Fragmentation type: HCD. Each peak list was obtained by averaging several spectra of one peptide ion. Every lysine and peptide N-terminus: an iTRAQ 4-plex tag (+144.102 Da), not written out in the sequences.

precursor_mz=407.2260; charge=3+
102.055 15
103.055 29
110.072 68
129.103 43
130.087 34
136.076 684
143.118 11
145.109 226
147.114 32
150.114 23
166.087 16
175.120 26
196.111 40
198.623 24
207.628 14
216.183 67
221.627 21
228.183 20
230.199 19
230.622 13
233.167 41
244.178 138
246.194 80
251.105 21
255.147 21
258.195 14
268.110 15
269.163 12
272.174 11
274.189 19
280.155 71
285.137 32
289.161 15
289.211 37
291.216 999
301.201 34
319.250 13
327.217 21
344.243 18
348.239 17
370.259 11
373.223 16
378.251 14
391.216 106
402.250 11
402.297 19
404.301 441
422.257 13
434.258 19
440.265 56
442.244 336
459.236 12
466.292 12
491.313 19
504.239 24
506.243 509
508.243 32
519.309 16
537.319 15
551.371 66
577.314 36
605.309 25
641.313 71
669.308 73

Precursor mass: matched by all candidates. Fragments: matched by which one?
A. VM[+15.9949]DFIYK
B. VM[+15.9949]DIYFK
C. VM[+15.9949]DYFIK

Result: C, VM[+15.9949]DYFIK.

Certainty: secure, 99%
Fragment ions: 136.076 imm Y, 145.109 whole tag, 216.183 a1+, 244.178 b1+, 274.189 y1-NH3+, 291.216 y1+, 327.217 b2-CH4SO+, 391.216 b2+, 404.301 y2+, 442.244 b3-CH4SO+, 506.243 b3+, 551.371 y3+, 605.309 b4-CH4SO+, 641.313 a4+, 669.308 b4+